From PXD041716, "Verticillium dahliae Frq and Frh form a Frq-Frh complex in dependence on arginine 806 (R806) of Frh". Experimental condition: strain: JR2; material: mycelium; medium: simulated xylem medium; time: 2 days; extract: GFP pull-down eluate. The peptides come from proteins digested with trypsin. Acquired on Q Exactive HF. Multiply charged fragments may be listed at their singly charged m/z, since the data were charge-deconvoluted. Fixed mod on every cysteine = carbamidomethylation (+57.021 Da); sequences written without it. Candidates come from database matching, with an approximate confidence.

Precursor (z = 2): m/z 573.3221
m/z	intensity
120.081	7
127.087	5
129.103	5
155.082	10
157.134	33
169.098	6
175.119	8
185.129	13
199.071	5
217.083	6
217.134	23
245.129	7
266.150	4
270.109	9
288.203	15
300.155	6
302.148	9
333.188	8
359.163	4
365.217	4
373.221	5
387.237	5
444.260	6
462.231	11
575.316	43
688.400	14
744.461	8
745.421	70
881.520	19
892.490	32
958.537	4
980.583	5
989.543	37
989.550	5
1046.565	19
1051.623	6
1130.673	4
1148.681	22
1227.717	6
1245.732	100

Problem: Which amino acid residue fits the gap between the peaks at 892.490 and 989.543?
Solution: Observed difference: 97.053. Matching residue: proline (P). Residue mass: 97.053.

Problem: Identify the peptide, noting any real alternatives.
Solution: VGPFGILESAR
P(correct): 0.90
Alternatives: n/a

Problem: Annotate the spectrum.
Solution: 120.081 is imm(F), 127.087 is internal-GP-CO, 129.103 is a2, 155.082 is internal-GP, 175.119 is y1, 199.071 is internal-ES-H2O, 217.083 is internal-ES, 217.134 is internal-PF-CO, 245.129 is internal-PF, 302.148 is internal-GPF, 333.188 is y3, 462.231 is y4, 575.316 is y5, 688.400 is y6, 745.421 is y7, 892.490 is y8, 989.543 is y9, 1046.565 is y10

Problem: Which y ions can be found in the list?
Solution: y1, y3, y4, y5, y6, y7, y8, y9 and y10.

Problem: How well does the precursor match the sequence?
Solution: Since the calculated m/z is 573.3193, the error works out to +4.9 ppm.

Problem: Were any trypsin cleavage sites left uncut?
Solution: No missed sites.